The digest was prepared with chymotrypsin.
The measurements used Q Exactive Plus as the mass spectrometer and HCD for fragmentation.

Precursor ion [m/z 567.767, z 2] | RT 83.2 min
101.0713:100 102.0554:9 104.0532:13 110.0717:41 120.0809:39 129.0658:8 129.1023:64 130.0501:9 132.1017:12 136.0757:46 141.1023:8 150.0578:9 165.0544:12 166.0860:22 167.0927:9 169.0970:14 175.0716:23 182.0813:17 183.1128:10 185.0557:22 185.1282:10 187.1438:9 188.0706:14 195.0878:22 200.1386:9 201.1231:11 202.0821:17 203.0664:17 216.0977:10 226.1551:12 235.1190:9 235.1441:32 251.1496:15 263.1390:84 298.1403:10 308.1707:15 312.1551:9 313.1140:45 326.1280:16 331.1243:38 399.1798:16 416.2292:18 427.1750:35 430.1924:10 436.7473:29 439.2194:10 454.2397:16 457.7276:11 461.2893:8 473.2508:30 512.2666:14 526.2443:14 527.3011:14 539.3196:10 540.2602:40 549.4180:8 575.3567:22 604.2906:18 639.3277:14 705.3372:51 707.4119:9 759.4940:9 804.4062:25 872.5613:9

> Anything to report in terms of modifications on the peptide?
No, none to report.

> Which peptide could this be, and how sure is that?
1. DSQVTMGHLF, very strong

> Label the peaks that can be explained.
166.0860 [y1]; 416.2292 [y3]; 473.2508 [y4]; 604.2906 [y5]; 705.3372 [y6]; 804.4062 [y7]; 203.0664 [b2]; 331.1243 [b3]; 430.1924 [b4]; 457.7276 [y8-H2O²⁺]; 185.0557 [b2-H2O]; 313.1140 [b3-H2O]; 175.0716 [a2]; 308.1707 [int GHL]; 326.1280 [int MGH]; 427.1750 [int TMGH]; 101.0713 [immonium Q]; 104.0532 [immonium M]; 110.0717 [immonium H]; 120.0809 [immonium F]